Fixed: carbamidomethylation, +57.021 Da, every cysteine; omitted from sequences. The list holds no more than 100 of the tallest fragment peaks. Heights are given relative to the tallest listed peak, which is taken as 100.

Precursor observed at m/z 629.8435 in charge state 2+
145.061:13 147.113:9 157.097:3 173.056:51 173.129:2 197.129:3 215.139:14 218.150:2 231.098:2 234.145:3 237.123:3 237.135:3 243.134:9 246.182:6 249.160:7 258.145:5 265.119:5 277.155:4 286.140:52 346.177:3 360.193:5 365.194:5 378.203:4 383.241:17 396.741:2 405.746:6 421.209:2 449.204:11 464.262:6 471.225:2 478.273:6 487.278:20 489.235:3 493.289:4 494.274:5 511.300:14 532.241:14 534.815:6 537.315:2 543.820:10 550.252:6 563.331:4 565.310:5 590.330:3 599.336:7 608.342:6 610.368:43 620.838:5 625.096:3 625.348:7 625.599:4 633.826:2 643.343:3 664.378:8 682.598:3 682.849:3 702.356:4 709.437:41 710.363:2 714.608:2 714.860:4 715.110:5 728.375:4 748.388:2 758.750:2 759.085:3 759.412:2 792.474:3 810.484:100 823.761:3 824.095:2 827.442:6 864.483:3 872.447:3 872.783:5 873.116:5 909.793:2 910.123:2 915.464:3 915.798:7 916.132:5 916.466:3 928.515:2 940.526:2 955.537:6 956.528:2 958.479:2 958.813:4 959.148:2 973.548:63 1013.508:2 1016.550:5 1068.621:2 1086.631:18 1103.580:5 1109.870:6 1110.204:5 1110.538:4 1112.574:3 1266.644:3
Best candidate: [+43.0058]-ELYTVVQHVK, highly likely, 90%
Modified residues: carbamylation on the N-terminus
Molecular formula: C57H91N15O17
Monoisotopic mass: 1257.6717 Da
Precursor error: +0.6 ppm
Cleavages seen: 9 of 9
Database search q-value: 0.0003
Explained peaks:
y7	810.484
y8	973.548
b2	286.140
b1	173.056
y5	610.368
y6	709.437
y8^2+	487.278
y9	1086.631
y3	383.241
y4	511.300
b4-18	532.241
a1	145.061
b3	449.204
y9^2+	543.820
y1	147.113
int. LY-28	249.160
y9-18^2+	534.815
b4	550.252
y8-18	955.537
y7^2+	405.746
y8-18^2+	478.273
int. VVQH	464.262
y2	246.182
y4-17	494.274
a2	258.145
int. VQH	365.194
int. YT	265.119
int. LYT-18	360.193
precursor-18^2+	620.838
int. LYT	378.203
y4-18	493.289
int. LY	277.155
int. HV	237.135
b9	1112.574
int. YT-28	237.123
y7-18	792.474
b8	1013.508
y8-17	956.528
y7-18^2+	396.741
a3	421.209
y9-18	1068.621
b6	748.388

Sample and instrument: Species in the dataset: Homo sapiens and Mus musculus. PAC digest on HILIC beads (KingFisher) with trypsin; nanoLC on 25 cm Aurora C18 column, 70 min gradient; Orbitrap Fusion Lumos, DIA mode (45 windows). Experimental condition: genotype: JMJD5 catalytically dead mutant. The proteins underwent trypsin digestion. Instrument: Orbitrap Fusion Lumos; fragmentation: HCD.